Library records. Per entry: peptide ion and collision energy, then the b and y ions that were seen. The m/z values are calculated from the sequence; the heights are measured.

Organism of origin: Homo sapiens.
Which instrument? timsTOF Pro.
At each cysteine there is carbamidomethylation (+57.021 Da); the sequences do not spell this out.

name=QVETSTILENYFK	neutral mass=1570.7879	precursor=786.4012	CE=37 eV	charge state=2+
ProductMz;Abund;Annotation
294.181;68;y2
357.177;100;b3
458.225;57;b4
545.257;63;b5
571.287;68;y4
646.304;32;b6
700.330;97;y5
759.388;59;b7
813.414;99;y6
926.498;49;y7
1027.546;50;y8
1114.578;54;y9
1115.558;54;b10
1215.626;39;y10
1344.668;61;y11

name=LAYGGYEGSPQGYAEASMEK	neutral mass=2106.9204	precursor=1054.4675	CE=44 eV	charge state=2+
ProductMz;Abund;Annotation
565.265;88;y5
694.308;59;y6
754.341;68;b7
765.345;32;y7
898.394;68;b9
985.430;90;y9
1210.541;100;y11
1483.637;30;y14

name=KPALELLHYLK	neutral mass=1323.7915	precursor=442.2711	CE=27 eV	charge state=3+
ProductMz;Abund;Annotation
410.276;77;b4
423.260;43;y3
451.777;83;b8++
539.319;81;b5
560.319;39;y4
598.856;86;y10++
652.403;98;b6
673.403;100;y5
765.487;51;b7
786.487;62;y6
902.546;55;b8
915.530;26;y7
1028.614;32;y8
1099.651;79;y9

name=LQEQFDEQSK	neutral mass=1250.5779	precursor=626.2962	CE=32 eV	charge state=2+
ProductMz;Abund;Annotation
491.246;50;y4
606.273;72;y5
753.341;60;y6
881.400;62;y7
890.389;42;b7
1010.443;100;y8

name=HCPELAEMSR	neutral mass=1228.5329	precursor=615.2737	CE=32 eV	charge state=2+
ProductMz;Abund;Annotation
298.097;67;b2
593.271;100;y5
706.355;19;y6
835.398;37;y7
932.451;36;y8
1055.428;44;b9
1092.481;34;y9

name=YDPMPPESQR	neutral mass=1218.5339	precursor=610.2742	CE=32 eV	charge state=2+
ProductMz;Abund;Annotation
279.098;33;b2
519.252;48;y4
604.244;51;b5
616.305;58;y5
713.358;100;y6
844.398;24;y7
941.451;15;y8
1056.478;8;y9

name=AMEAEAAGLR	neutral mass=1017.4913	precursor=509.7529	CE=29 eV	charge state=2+
ProductMz;Abund;Annotation
203.085;3;b2
288.203;5;y2
332.127;13;b3
345.224;6;y3
403.165;3;b4
416.262;17;y4
487.299;4;y5
532.207;1;b5
603.244;2;b6
616.341;49;y6
674.281;4;b7
687.378;57;y7
816.421;100;y8
947.461;5;y9